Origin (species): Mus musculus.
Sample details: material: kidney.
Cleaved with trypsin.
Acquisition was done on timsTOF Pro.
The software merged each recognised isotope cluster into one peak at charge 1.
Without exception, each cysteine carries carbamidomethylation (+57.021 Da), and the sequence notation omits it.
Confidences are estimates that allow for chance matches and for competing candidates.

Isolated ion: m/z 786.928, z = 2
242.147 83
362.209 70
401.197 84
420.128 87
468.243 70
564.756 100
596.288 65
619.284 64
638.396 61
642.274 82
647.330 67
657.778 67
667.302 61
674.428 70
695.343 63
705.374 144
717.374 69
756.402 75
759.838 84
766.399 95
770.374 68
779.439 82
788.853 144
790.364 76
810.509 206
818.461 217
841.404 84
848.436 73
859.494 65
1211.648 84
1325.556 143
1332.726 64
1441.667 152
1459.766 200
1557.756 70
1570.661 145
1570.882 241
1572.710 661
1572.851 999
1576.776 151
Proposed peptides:
* LQAAEELLK(+86.04)EAGSK | very weak, 35%
Neutral mass: 1571.841 Da
Matched peaks:
y_4: 362.209
y_6: 705.374
y_7: 818.461
y_13: 1459.766
b_2: 242.147
b_10: 1211.648
parent: 1572.851